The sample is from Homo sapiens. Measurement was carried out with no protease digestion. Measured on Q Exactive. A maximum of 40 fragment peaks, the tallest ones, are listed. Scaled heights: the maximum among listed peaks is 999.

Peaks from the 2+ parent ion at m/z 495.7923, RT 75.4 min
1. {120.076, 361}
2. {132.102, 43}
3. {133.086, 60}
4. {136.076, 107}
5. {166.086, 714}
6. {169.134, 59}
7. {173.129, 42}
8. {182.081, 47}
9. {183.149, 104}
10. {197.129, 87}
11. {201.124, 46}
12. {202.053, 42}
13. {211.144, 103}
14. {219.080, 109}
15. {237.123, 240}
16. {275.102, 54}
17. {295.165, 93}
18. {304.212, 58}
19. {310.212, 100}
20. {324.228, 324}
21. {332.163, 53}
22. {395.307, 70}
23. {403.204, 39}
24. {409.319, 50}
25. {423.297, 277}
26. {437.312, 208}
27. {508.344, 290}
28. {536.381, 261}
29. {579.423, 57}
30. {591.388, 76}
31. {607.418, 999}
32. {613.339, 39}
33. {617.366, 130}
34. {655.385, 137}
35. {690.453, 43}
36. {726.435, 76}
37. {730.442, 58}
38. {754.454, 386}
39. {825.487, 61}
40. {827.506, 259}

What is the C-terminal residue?
It is phenylalanine (F).

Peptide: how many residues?
9 residues in total.

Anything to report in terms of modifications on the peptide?
Yes - oxidation on M7.

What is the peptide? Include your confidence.
1) VPILIAM(ox)AF, very likely

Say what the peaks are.
b(6) = 607.418, y(1) = 166.086, b(7) = 754.454, int PIL = 324.228, b(4) = 423.297, b(5) = 536.381, y(8)-64 = 827.506, y(2) = 237.123, int PILI = 437.312, int PILIAM(ox) = 655.385, y(6)-64 = 617.366, int AM(ox) = 219.080, int PI-28 = 183.149, int PI = 211.144, b(3) = 310.212, b(2) = 197.129, b(8) = 825.487, a(2) = 169.134, a(6) = 579.423, int IAM(ox) = 332.163, b(7)-64 = 690.453, int IAM(ox)A = 403.204

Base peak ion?
The ion observed at m/z 607.418 is b(6). It represents the first 6 residues (VPILIA), charge 1+.